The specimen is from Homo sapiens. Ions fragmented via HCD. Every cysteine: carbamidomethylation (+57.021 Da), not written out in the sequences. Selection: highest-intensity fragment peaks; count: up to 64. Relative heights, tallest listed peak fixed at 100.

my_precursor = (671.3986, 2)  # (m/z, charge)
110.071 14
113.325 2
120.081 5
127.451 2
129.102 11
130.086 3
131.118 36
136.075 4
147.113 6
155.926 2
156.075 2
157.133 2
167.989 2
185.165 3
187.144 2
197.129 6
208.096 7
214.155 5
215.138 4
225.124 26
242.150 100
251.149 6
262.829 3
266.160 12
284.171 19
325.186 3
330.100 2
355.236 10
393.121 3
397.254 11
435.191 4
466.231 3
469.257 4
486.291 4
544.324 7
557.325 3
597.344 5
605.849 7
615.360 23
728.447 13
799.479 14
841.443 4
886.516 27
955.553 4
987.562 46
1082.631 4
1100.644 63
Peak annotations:
147.11: y1 +K
284.17: y2 +H
397.25: y3 +L
544.32: y4 +F
615.36: y5 +A
728.45: y6 +I
799.48: y7 +A
886.52: y8 +S
987.56: y9 +T
1100.64: y10 +L
242.15: b2 +LQ
355.24: b3 +L
129.10: y1-H2O
130.09: y1-NH3
266.16: y2-H2O
1082.63: y10-H2O
605.85: y11-H2O++
225.12: b2-NH3
214.16: a2
187.14: internal-LT-CO
197.13: internal-LT-H2O
215.14: internal-LT
251.15: internal-LH
469.26: internal-AFLH
110.07: imm(H)
120.08: imm(F)
Leading candidate: LQLTSAIAFLHK (99%)
Mods: none | Formula: C63H104N16O16 | Calculated mass: 1340.7816 Da | Error: +0.8 ppm | Cleavages seen: 10 of 11 | Taxon: Homo sapiens | Precursor neutral mass: 1340.783 Da | Residues the ladder does not order: L1-Q2